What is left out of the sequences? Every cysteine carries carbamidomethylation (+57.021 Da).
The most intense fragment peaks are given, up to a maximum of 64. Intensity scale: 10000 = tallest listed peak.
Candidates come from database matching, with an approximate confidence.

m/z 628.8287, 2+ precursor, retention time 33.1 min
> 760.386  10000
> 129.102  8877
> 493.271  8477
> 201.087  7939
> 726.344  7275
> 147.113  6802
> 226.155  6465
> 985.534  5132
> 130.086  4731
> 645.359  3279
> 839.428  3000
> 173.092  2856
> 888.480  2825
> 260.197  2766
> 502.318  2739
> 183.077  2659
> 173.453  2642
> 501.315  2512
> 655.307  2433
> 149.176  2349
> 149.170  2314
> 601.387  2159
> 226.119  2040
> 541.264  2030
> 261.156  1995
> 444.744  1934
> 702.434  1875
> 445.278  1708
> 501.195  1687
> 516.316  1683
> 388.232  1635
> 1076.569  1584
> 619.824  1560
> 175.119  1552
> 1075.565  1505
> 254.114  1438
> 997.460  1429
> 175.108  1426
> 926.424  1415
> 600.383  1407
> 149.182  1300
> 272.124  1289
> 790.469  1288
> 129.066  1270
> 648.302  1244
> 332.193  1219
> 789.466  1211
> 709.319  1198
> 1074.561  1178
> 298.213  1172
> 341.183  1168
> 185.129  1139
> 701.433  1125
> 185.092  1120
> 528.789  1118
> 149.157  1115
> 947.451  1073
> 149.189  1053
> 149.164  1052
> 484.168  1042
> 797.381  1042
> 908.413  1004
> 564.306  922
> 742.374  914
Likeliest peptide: EAAPKDEANAIK
P(correct): 0.99
PTMs: none; Matched intensity: 61%; Backbone bonds with an ion: 11 of 11; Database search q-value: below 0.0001; Source protein: Large ribosomal subunit protein bL12 (rplL, Q8RHI5); Precursor neutral mass: 1255.643 Da
Fragment ions: 129.10: y1-H2O, 130.09: y1-NH3, 147.11: y1, 173.09: a2, 183.08: b2-H2O, 185.13: internal-AI, 201.09: b2, 226.16: internal-PK, 254.11: b3-H2O, 260.20: y2, 272.12: b3, 341.18: internal-PKD, 444.74: y8++, 445.28: y4, 493.27: y9++, 516.32: y5, 528.79: y10++, 541.26: internal-PKDEA, 564.31: y11++, 619.82: p-H2O++, 645.36: y6, 655.31: internal-PKDEAN, 742.37: y7-H2O, 760.39: y7, 888.48: y8, 908.41: b9-H2O, 926.42: b9, 985.53: y9, 997.46: b10

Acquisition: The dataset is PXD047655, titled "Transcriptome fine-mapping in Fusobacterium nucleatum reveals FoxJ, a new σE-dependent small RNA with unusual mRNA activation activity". The sample was sourced from Fusobacterium nucleatum subsp. nucleatum ATCC 23726. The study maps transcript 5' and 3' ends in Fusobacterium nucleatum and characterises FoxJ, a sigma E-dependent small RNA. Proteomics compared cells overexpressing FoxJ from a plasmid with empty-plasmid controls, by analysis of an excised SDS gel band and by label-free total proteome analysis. Conditions of this sample: strain: ATCC 23726; material: cells; genome: NZ_CP028109.1. Enzyme: trypsin. Instrument: Orbitrap Fusion (fragmentation by HCD).